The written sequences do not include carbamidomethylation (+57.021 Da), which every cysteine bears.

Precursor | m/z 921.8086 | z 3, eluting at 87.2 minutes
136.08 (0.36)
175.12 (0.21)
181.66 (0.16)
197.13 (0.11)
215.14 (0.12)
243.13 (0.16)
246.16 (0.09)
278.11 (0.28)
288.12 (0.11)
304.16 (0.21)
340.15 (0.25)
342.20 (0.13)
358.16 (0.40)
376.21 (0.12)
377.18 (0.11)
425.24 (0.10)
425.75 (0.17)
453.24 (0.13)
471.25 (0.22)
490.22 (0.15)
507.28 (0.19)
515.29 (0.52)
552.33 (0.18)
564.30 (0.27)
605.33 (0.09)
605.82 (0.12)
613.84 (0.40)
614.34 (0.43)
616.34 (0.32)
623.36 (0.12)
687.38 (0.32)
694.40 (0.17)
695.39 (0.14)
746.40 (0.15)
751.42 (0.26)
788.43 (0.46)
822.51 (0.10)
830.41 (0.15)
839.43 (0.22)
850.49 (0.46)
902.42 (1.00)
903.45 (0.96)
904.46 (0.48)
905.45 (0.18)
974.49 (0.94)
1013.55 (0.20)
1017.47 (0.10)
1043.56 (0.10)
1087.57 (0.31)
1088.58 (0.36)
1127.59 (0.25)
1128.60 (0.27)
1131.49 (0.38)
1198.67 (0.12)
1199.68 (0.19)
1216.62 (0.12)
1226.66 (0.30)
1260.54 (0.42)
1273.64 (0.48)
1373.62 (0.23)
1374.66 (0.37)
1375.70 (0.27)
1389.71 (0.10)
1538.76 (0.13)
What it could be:
#1 QRAPVAAGVYNVYTGELADTATPTAAR, probability 99%
Modified residues: none
Calculated monoisotopic mass: 2762.3988 Da
Intensity explained: 60%
Protein match: Biotin synthase auxiliary protein (bsaP, P9WLT7)
Residues: 9-35
Residues whose order the peaks leave open: Q1-V5, P23-A25
Fragment assignments:
m/z 175.12: y1
m/z 246.16: y2
m/z 515.29: y5
m/z 616.34: y6
m/z 687.38: y7
m/z 788.43: y8
m/z 903.45: y9
m/z 974.49: y10
m/z 1087.57: y11
m/z 1216.62: y12
m/z 1273.64: y13
m/z 552.33: b5
m/z 623.36: b6
m/z 694.40: b7
m/z 751.42: b8
m/z 376.21: b8^2
m/z 850.49: b9
m/z 425.75: b9^2
m/z 1013.55: b10
m/z 507.28: b10^2
m/z 1127.59: b11
m/z 564.30: b11^2
m/z 1226.66: b12
m/z 613.84: b12^2
m/z 1389.71: b13
m/z 830.41: b16-NH3^2
m/z 1198.67: a12
m/z 197.13: PV internal
m/z 278.11: YN internal
m/z 288.12: TGE internal
m/z 377.18: VYN internal
m/z 136.08: immonium Y
m/z 614.34: b12^2 iso1
m/z 1088.58: y11 iso1
m/z 1128.60: b11 iso1
Apparently also in the isolation window: EIDILENDPSLDADER (2+, m/z 922.43): b2 243.13, y2 304.16, b3 358.16, b4 471.25, y4 490.22, y8 902.42, y10 1131.49, y11 1260.54, y12 1373.62

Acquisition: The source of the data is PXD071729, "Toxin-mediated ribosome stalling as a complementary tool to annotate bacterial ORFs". The sample is from Mycobacterium tuberculosis H37Rv. The proteins were cleaved with trypsin. Data acquired on Orbitrap Eclipse.